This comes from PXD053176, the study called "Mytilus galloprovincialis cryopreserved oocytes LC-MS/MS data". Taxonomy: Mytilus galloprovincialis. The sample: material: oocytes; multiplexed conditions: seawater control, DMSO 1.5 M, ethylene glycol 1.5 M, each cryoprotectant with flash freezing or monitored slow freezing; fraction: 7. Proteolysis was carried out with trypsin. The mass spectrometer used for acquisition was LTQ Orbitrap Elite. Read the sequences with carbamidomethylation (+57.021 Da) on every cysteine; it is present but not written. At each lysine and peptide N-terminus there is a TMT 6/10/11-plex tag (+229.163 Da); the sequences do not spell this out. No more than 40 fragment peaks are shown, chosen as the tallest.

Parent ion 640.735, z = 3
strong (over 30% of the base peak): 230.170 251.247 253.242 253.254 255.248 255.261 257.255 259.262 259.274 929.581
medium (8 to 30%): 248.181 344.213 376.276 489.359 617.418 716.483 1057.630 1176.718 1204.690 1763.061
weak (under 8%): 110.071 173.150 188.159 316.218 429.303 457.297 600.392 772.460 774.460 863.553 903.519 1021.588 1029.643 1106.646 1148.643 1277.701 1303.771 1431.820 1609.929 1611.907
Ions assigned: 376.276 y(1); 489.359 y(2); 617.418 y(3); 716.483 y(4); 863.553 y(5); 1106.646 y(7); 344.213 b(1); 457.297 b(2); 929.581 b(4); 1057.630 b(5); 1204.690 b(6); 1303.771 b(7); 1431.820 b(8); 600.392 y(3)-NH3; 316.218 a(1); 429.303 a(2); 1029.643 a(5); 1176.718 a(6); 230.170 whole tag
Rank 1: NLKDQFVQLK, confident
Mods: only the fixed ones
Share of listed intensity explained: 29%
Bonds covered: 9 of 9
Protein: EF-hand domain-containing protein (MGAL_10B079680, A0A8B6CJY1)
Position in protein: 291-300
Taxon: Mytilus galloprovincialis
Measured neutral mass: 1919.183 Da
Order not fixed by the main ion series: none